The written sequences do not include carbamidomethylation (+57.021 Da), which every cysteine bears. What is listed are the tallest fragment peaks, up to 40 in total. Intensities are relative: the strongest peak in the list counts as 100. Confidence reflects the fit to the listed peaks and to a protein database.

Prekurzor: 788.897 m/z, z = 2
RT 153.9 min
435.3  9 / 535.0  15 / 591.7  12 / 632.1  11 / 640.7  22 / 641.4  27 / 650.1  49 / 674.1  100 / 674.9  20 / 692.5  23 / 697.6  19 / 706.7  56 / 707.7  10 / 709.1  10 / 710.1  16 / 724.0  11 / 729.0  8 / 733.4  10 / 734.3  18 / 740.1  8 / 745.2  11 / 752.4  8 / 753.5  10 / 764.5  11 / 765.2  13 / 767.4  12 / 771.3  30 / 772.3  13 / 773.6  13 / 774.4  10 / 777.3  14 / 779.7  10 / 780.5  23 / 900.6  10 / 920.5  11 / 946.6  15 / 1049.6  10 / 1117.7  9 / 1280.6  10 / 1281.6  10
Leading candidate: ETPSLEQDLERLF
Assignment confidence: 99%
Other possibilities: -
Modified residues: none | Matched intensity: 38% | Backbone bonds with an ion: 6 of 12 | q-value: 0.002 | From protein: Angiotensin-converting enzyme (ACE, P12821) | Organism: Homo sapiens | Precursor neutral mass: 1575.779 Da | Residues the ladder does not order: E1-T2, P3-L5, Q7-E10
Fragment matches: 435.3 [y3]; 650.1 [b11++]; 674.1 [y11++]; 706.7 [b12++]; 767.4 [b7-H2O]; 779.7 [precursor-H2O++]; 920.5 [y7]; 1049.6 [y8]; 1280.6 [b11-H2O]

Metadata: Biological source: Homo sapiens. Sample details: method: Orbitrap Fusion Lumos, chymotrypsin digest, CID. Proteolytic enzyme: chymotrypsin. How were the ions fragmented? By CID. The fragment scans are low resolution (about ±0.5 m/z).